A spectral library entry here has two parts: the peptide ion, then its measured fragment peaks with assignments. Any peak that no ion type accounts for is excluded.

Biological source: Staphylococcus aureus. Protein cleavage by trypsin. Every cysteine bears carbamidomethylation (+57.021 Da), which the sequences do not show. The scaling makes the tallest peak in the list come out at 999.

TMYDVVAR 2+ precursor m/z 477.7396
72.081 163 imm(V)
74.061 153 a1
88.040 36 imm(D)
104.053 130 imm(M)
136.076 272 imm(Y)
175.119 171 y1
205.101 999 a2
233.095 289 b2
251.103 54 internal-YD-CO
279.099 69 internal-YD
328.196 39 y3-NH3
345.224 141 y3
378.168 59 internal-YDV
444.292 346 y4
559.319 353 y5
722.384 868 y6
Certainty: 99%

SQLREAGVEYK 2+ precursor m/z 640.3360
102.055 72 imm(E)
129.102 509 y1-H2O
130.086 185 y1-NH3
136.076 345 imm(Y)
147.113 518 y1
310.176 622 y2
421.211 71 y3-H2O
685.367 57 b6
742.379 115 b7
813.458 100 a8
841.451 235 b8
942.497 187 a9
951.494 76 y8
970.497 999 b9
1105.563 91 a10
1133.557 214 b10
Certainty: 99%

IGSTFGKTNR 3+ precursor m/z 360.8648
84.081 28 imm(K-NH3)
86.097 999 imm(L/I)
117.066 21 internal-GS-CO
120.081 120 imm(F)
143.118 20 a2
145.061 29 internal-GS
161.092 19 internal-ST-CO
171.113 33 b2
175.119 44 y1
186.124 32 internal-GK
189.087 16 internal-ST
221.128 61 internal-TF-CO
228.098 136 internal-GST-H2O
246.109 24 internal-GST
249.124 17 internal-TF
288.167 32 y5++
289.163 18 y2
390.209 123 y3
403.220 46 y7-H2O++
412.225 132 y7++
455.741 88 y8++
475.246 100 y9-H2O++
484.252 421 y9++
518.305 59 y4
558.302 15 y5-NH3
575.326 339 y5
722.395 158 y6
823.443 35 y7
Certainty: 99%

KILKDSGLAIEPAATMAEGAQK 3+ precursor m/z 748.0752
169.133 59 b3-H2O++
240.133 132 internal-PAA
242.184 56 b2
258.144 76 y2-NH3
341.181 45 internal-PAAT
355.269 80 b3
403.226 151 y4
463.783 130 b9++
520.325 73 b10++
532.270 137 y5
537.766 415 y11++
584.846 127 b11++
603.310 213 y6
734.351 202 y7
814.416 52 y17-NH3++
835.403 340 y8
855.525 102 b8
906.432 405 y9
926.569 450 b9
977.471 221 y10
1039.647 233 b10
1074.526 999 y11
1168.698 426 b11
1185.564 84 y12-H2O
1203.551 113 y12
Certainty: 99%

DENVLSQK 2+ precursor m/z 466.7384
72.081 52 imm(V)
84.045 91 imm(E-H2O)
84.081 160 imm(K-NH3)
86.097 999 imm(L/I)
87.056 76 imm(N)
88.040 247 a1
101.071 68 imm(Q)
102.056 76 imm(E)
129.102 301 y1-H2O
130.087 94 y1-NH3
147.113 269 y1
186.124 79 internal-NV-CO
214.119 74 internal-NV
216.098 50 internal-SQ
217.082 529 a2
244.094 45 internal-EN
245.077 305 b2
257.160 48 y2-H2O
258.146 76 y2-NH3
275.171 70 y2
327.204 38 internal-NVL
341.111 37 b3-H2O
359.120 134 b3
362.204 336 y3
400.709 31 y7-NH3++
457.278 53 y4-H2O
458.185 34 b4
475.288 299 y4
574.351 95 y5
671.380 42 y6-NH3
688.396 176 y6
800.415 31 y7-NH3
Certainty: 99%